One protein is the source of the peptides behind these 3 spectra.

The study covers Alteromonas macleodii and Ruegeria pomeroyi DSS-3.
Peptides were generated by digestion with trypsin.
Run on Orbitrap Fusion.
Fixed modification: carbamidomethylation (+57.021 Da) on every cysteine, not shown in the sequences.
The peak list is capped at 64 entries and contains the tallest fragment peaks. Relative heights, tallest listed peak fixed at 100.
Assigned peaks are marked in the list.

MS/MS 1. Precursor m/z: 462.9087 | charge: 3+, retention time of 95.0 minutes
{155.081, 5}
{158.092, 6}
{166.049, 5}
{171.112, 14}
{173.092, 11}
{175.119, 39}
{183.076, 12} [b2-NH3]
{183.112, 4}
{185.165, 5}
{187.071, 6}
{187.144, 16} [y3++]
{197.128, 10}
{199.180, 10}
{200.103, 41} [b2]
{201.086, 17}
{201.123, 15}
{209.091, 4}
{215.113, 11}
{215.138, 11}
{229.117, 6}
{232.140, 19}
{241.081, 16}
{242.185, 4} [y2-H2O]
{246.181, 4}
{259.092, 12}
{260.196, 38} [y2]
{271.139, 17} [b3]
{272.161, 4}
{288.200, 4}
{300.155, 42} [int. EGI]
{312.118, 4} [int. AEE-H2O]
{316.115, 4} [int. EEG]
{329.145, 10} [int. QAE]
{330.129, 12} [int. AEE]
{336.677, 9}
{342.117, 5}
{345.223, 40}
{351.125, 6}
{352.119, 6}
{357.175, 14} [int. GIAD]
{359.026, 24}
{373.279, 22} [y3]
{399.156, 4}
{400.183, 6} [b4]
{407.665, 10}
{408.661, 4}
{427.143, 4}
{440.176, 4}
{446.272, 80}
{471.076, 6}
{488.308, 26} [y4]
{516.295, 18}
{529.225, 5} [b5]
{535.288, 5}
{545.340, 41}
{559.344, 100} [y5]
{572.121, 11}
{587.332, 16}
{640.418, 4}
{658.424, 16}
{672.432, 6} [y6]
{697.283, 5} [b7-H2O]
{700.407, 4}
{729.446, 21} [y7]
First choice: AQAEEEGIADILK
Match confidence: confident, 99%

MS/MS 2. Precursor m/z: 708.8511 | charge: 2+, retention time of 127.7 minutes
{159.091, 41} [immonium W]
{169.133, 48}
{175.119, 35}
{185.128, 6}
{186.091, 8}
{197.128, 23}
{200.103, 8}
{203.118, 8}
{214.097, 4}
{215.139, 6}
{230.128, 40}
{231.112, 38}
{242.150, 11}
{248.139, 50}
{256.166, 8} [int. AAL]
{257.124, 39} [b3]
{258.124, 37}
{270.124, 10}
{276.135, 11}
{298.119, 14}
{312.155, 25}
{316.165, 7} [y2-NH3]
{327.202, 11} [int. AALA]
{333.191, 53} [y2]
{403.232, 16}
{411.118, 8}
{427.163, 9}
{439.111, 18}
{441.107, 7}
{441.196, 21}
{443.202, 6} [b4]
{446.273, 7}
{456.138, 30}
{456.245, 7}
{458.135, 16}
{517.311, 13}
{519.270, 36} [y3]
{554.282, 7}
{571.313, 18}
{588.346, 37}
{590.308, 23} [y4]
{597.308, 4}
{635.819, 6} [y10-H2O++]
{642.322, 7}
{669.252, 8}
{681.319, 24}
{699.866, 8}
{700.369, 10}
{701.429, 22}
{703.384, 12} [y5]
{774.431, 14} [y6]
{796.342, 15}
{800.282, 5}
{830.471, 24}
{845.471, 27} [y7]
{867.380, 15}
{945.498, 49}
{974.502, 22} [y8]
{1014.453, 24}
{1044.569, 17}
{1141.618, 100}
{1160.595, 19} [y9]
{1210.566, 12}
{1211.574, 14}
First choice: GAQWEAALAWWK
Match confidence: fairly confident, 90%

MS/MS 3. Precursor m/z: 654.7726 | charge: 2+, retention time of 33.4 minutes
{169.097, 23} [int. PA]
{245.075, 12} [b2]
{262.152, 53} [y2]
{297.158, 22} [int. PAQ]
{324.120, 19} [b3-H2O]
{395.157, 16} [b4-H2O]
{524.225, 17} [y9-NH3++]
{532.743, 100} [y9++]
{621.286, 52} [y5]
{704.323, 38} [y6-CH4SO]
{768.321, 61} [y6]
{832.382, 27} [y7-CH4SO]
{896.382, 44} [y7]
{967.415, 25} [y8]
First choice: EDPAQM[+15.9949]TEESR
Match confidence: confident, 99%

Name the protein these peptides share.
3-isopropylmalate dehydratase large subunit (leuC, Q5LX06, Ruegeria pomeroyi).

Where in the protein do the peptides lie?
EDPAQMTEESR (73-83), GAQWEAALAWWK (255-266), AQAEEEGIADILK (386-398).

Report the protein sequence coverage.
Coverage by residue: 36 of 468 (8%).